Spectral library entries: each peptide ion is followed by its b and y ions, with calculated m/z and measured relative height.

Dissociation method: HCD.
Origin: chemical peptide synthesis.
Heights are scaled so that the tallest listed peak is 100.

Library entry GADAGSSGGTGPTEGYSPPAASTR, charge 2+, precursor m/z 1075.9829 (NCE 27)
129.066|1 <b2>
175.119|4 <y1>
244.093|5 <b3>
276.167|6 <y2>
315.130|3 <b4>
363.199|18 <y3>
372.151|3 <b5>
434.236|12 <y4>
459.183|4 <b6>
505.273|2 <y5>
546.215|4 <b7>
602.326|10 <y6>
603.237|3 <b8>
660.258|3 <b9>
667.323|1 <y13^2>
695.833|1 <y14^2>
699.378|100 <y7>
746.357|1 <y15^2>
761.306|7 <b10>
774.868|1 <y16^2>
786.410|35 <y8>
803.379|2 <y17^2>
818.328|4 <b11>
846.895|3 <y18^2>
890.411|3 <y19^2>
915.380|1 <b12>
918.922|5 <y20^2>
949.474|6 <y9>
954.440|3 <y21^2>
1006.495|25 <y10>
1011.954|1 <y22^2>
1016.428|2 <b13>
1047.472|1 <y23^2>
1135.538|7 <y11>
1145.471|5 <b14>
1202.492|1 <b15>
1236.585|1 <y12>
1333.638|14 <y13>
1365.555|4 <b16>
1390.660|19 <y14>
1452.587|9 <b17>
1491.707|5 <y15>
1548.729|5 <y16>
1605.750|7 <y17>
1692.782|4 <y18>
1717.730|1 <b20>
1779.814|1 <y19>
1788.767|1 <b21>
1836.836|1 <y20>
1875.799|1 <b22>

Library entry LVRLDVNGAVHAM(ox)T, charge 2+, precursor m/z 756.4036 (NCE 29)
120.066|11 <y1>
267.101|11 <y2>
338.138|12 <y3>
369.261|16 <b3>
475.197|57 <y4>
587.838|85 <b11^2>
597.372|29 <b5>
623.357|100 <b12^2>
696.440|22 <b6>
696.874|54 <b13^2>
702.324|11 <y7>
915.435|9 <y9>
938.542|30 <b9>
1037.610|80 <b10>
1174.669|20 <b11>

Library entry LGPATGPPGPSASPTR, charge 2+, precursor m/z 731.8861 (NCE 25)
171.113|6 <b2>
175.119|8 <y1>
268.166|6 <b3>
339.203|16 <b4>
373.219|8 <y3>
440.250|18 <b5>
460.251|4 <y4>
483.754|40 <y10^2>
497.272|22 <b6>
512.265|7 <y11^2>
562.788|7 <y12^2>
594.325|3 <b7>
646.833|100 <y14^2>
675.344|39 <y15^2>
715.373|6 <y7>
772.395|5 <y8>
869.448|15 <y9>
966.500|83 <y10>
1003.521|4 <b12>
1023.522|68 <y11>
1124.569|39 <y12>